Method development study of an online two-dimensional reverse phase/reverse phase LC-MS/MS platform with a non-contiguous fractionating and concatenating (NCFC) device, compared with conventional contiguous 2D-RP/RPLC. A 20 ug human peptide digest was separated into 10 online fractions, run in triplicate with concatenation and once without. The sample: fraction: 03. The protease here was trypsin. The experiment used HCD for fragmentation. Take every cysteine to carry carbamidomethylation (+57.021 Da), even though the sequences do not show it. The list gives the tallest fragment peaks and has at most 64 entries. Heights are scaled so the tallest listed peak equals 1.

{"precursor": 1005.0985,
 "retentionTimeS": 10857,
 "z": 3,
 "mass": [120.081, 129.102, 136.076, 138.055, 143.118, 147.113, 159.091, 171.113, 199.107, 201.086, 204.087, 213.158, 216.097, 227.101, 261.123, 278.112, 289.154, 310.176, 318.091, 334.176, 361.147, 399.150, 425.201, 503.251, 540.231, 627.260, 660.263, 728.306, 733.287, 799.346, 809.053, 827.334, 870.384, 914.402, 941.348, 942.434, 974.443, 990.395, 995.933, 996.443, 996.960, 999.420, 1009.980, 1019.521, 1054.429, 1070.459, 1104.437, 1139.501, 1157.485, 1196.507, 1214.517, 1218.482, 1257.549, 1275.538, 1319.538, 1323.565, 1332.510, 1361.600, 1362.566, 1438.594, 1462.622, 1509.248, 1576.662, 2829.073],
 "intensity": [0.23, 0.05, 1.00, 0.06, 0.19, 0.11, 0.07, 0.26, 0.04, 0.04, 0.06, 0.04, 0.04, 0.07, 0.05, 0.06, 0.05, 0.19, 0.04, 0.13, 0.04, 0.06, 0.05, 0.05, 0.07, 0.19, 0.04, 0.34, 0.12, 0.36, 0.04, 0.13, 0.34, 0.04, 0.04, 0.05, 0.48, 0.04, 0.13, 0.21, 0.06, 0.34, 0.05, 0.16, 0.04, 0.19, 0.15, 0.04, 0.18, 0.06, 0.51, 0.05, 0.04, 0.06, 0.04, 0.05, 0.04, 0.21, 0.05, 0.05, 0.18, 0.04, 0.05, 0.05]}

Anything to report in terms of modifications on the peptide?
No, nothing to report.

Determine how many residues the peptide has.
The peptide has 28 residues.

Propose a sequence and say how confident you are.
AVYPEGDGNWANYNTFGSAEAATSDDYK (confidence 99%)

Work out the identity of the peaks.
120.081 = immonium F | 129.102 = y1-18 | 136.076 = immonium Y | 143.118 = a2 | 147.113 = y1 | 159.091 = immonium W | 171.113 = b2 | 199.107 = int. PE-28 | 201.086 = int. AE | 216.097 = int. NT | 227.101 = int. PE | 261.123 = int. YP | 278.112 = int. NY | 310.176 = y2 | 318.091 = int. SDD | 334.176 = b3 | 399.150 = int. PEGD | 425.201 = y3 | 540.231 = y4 | 627.260 = y5 | 728.306 = y6 | 799.346 = y7 | 870.384 = y8 | 999.420 = y9 | 1070.459 = y10 | 1139.501 = y11-18 | 1157.485 = y11 | 1196.507 = y12-18 | 1214.517 = y12 | 1361.600 = y13 | 1462.622 = y14 | 1576.662 = y15

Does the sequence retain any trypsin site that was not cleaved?
It has none.

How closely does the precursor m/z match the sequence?
The theoretical m/z is 1005.0968, which gives an error of +1.7 ppm.